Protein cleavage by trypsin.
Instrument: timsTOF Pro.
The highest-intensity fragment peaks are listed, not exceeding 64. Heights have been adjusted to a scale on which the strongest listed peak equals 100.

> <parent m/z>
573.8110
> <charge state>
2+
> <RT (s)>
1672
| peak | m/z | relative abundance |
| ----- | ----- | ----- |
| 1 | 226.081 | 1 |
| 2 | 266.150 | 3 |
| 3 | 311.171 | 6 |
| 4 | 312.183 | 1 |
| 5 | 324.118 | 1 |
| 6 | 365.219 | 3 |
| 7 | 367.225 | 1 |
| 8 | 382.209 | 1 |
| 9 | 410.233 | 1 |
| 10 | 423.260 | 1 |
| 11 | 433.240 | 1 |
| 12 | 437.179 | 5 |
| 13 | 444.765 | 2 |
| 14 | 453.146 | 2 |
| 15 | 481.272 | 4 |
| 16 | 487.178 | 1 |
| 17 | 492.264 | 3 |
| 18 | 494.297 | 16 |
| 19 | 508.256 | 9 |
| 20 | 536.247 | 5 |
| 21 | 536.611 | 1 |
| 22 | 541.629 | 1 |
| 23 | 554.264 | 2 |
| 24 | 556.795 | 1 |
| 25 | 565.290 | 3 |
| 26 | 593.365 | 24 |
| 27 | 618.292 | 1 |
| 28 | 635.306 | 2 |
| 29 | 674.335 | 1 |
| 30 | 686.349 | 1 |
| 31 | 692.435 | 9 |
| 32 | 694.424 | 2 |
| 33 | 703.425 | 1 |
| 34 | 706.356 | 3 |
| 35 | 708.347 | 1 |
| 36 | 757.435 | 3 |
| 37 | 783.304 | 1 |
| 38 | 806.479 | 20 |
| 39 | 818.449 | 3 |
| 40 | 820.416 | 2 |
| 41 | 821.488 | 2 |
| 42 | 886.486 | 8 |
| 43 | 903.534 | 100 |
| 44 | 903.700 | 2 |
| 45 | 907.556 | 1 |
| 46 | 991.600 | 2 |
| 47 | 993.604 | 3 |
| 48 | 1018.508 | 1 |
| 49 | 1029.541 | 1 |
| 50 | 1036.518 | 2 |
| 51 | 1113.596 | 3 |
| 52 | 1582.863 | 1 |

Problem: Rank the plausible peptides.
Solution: {"ENPNVVAIYK": "confident"}

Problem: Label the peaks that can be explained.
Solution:
423.260 y3
494.297 y4
593.365 y5
692.435 y6
806.479 y7
903.534 y8
554.264 b5
226.081 b2-H2O
324.118 b3-NH3
437.179 b4-H2O
536.247 b5-H2O
706.356 b7-H2O
820.416 b8-NH3
311.171 int(PNV)